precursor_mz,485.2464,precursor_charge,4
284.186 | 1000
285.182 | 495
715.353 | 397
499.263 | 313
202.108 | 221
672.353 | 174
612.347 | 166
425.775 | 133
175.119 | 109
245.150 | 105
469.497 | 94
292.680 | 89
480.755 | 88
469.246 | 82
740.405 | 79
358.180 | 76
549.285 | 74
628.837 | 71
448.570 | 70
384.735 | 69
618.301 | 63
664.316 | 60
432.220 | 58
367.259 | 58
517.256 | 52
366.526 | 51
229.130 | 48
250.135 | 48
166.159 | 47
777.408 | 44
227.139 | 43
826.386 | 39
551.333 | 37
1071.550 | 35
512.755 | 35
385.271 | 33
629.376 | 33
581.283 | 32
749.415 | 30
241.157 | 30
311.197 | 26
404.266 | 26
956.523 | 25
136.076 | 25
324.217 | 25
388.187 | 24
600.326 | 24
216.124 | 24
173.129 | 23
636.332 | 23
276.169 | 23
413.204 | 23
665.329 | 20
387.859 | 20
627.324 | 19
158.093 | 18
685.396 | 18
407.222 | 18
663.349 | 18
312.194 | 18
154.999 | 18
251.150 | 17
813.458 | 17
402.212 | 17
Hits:
  RAMSAFLHFSQSM[+15.9949]RPR, highly likely
Matched intensity: 13%
Taxon: Ectocarpus siliculosus
Stretches of unproven order: R1-A5, F6-L7, F9-P15
Marked peaks:
- y1, 175.119
- y8²⁺, 512.755
- y9²⁺, 581.283
- y9³⁺, 387.859
- b5, 517.256
- b7, 777.408
- y1-NH3, 158.093
- y8-CH4SO²⁺, 480.755
- y9-CH4SO²⁺, 549.285
- a7, 749.415
- parent-CH4SO⁴⁺, 469.246
- parent-CH4SO⁴⁺ isotope, 469.497
Probably mixed in: IRNDIQPWQER [z=3] - y3 432.220, b4 499.263, b5 612.347, y4 618.301, y5 715.353, b6 740.405

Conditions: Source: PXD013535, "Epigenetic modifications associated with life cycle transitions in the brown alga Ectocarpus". The biological source of the sample is Ectocarpus siliculosus. Experimental condition: strain: Ec32; material: histones from isolated nuclei; extract: acid-extracted histones, SDS-PAGE gel band, protease digest. Enzyme used for proteolysis: trypsin. Instrument: Q Exactive HF-X; fragmentation: HCD.